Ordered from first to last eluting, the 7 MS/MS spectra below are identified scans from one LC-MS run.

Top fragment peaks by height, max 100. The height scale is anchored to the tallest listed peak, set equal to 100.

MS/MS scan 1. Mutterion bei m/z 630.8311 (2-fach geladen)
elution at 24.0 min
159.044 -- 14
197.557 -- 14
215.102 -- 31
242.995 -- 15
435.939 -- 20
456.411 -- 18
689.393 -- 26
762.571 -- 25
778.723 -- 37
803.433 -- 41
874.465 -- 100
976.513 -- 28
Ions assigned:
689.393  y6
803.433  y7
874.465  y8
215.102  b2
ID: VDATANTQLATR, 90%
Modified residues: none
Calculated monoisotopic mass: 1259.6470 Da
Bonds covered: 4 of 11
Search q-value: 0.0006

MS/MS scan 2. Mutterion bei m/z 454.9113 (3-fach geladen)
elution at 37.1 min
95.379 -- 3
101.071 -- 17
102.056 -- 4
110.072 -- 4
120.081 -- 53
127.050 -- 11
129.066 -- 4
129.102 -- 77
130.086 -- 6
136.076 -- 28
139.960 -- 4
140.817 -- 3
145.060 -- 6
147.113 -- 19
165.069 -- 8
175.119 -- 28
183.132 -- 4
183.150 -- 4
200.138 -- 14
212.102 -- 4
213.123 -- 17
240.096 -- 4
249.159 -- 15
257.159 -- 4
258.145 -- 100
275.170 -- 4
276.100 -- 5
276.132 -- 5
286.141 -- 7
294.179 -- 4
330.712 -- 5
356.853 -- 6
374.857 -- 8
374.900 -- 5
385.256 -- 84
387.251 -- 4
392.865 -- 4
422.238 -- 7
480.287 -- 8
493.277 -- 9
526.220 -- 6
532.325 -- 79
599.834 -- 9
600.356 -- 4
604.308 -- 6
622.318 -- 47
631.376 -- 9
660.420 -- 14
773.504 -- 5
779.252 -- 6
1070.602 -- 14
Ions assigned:
175.119  y1
385.256  y3
532.325  y4
660.420  y5
330.712  y5 2+
773.504  y6
387.251  y6 2+
480.287  y8 2+
276.100  b2
1070.602  y9-NH3
599.834  y10-NH3 2+
212.102  b2-CH4SO
101.071  imm(Q)
102.056  imm(E)
120.081  imm(F)
ID: M(ox)QQGELKFPIR, 99%
Modified residues: oxidation on M1
Calculated monoisotopic mass: 1361.7126 Da
Bonds covered: 7 of 10
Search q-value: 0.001

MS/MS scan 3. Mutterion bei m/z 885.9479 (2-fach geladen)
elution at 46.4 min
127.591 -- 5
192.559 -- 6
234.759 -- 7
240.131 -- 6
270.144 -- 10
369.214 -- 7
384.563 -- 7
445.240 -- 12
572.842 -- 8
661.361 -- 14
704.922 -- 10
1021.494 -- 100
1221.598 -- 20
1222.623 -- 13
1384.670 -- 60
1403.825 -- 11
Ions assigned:
661.361  y6
1021.494  y10
1221.598  y12
1384.670  y13
270.144  b3-H2O
369.214  b4-H2O
ID: VTSVYSISSADGQTSIR, 90%
Modified residues: none
Calculated monoisotopic mass: 1769.8796 Da
Bonds covered: 4 of 16
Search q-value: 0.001

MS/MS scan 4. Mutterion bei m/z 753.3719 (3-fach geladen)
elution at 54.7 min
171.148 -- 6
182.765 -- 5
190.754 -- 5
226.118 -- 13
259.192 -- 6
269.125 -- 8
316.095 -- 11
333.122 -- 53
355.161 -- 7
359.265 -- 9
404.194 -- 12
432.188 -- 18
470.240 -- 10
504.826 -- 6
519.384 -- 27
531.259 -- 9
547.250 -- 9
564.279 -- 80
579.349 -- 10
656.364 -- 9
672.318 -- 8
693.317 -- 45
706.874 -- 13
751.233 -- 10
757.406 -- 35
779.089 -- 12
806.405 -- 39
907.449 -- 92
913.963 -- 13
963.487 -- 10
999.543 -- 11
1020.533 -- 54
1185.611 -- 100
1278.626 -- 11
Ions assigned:
359.265  y3
579.349  y5
999.543  y8
1185.611  y10
706.874  y12 2+
913.963  y16 2+
963.487  y17 2+
333.122  b3
432.188  b4
531.259  b5
269.125  b3-CH4SO
316.095  b3-NH3
404.194  a4
ID: M(ox)GQVVEADNLGEEYKGYVLK, 90%
Modified residues: oxidation on M1
Calculated monoisotopic mass: 2257.0936 Da
Bonds covered: 8 of 19
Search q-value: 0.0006

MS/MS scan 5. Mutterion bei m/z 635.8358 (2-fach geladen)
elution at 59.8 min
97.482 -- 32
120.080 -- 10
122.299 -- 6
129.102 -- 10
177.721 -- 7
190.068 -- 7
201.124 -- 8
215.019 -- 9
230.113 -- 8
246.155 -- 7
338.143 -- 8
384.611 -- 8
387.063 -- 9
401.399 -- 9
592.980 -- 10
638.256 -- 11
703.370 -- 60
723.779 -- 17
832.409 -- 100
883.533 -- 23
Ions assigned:
246.155  y2
703.370  y6
832.409  y7
230.113  internal-TQ
ID: (pyro)-QTLIETQVEAR, 90%
Modified residues: cyclisation to pyroglutamate on the N-terminus
Calculated monoisotopic mass: 1269.6565 Da
Bonds covered: 3 of 10
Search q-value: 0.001

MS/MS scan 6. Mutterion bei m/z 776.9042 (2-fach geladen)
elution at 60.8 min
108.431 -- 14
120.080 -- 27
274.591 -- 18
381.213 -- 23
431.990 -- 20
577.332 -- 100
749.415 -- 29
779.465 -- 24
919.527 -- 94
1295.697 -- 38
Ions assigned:
381.213  y3
577.332  y5
749.415  y7
919.527  y9
1295.697  y12
120.080  imm(F)
ID: QEFTQGLTAPVSFK, 90%
Modified residues: none
Calculated monoisotopic mass: 1551.7933 Da
Bonds covered: 5 of 13
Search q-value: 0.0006

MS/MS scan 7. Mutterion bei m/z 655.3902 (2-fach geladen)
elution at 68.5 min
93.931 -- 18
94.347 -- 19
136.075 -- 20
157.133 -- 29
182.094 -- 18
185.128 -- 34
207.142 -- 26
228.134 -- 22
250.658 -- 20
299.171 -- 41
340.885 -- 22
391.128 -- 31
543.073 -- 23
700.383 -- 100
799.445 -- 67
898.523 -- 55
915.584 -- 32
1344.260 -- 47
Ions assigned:
700.383  y6
799.445  y7
898.523  y8
185.128  b2
299.171  b3
157.133  a2
228.134  internal-LN
ID: ALNLVVPVEDIK, 90%
Modified residues: none
Calculated monoisotopic mass: 1308.7653 Da
Bonds covered: 5 of 11
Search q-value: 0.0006

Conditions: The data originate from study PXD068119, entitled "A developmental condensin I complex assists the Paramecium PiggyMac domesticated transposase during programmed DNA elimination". Taxonomy: Paramecium tetraurelia. The study asks how the Paramecium PiggyMac (Pgm) domesticated transposase and its PgmL partners are targeted during programmed DNA elimination. Proximity labelling proteomes of Pgm and PgmL4a revealed condensin I subunits, and immunoprecipitations of a developmental condensin tested its physical links to the cleavage machinery. Digestion: trypsin. The instrument was timsTOF Pro 2.